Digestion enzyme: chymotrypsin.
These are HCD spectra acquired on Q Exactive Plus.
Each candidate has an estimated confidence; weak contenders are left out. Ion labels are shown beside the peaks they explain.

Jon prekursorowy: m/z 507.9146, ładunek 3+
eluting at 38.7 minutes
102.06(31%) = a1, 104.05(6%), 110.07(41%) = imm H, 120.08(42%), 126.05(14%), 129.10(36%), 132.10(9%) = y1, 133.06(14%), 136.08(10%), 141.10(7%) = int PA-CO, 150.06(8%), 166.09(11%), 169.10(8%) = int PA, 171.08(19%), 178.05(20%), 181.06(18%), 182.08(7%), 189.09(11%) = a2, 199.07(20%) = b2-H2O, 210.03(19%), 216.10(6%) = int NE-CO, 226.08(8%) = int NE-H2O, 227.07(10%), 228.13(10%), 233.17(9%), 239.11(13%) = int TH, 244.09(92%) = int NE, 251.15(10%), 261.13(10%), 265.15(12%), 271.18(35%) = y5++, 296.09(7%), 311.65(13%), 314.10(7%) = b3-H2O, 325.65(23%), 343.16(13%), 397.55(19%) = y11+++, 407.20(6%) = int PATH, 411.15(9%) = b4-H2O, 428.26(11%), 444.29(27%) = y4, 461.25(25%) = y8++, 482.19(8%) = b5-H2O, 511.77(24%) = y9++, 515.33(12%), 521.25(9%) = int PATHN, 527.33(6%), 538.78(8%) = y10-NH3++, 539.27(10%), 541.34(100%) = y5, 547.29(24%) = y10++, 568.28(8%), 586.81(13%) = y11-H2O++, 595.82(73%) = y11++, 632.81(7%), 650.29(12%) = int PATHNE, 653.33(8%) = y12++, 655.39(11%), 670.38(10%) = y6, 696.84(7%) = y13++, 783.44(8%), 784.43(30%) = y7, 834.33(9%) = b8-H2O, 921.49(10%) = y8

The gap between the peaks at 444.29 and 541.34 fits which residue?
A residue mass of 97.05, that of proline (P), matches the observed gap of 97.05.

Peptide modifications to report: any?
No modification to report.

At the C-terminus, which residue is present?
Leucine or isoleucine, i.e. L/I.

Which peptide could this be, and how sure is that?
ESDPATHNEPGVRL
Chance of being right: 99%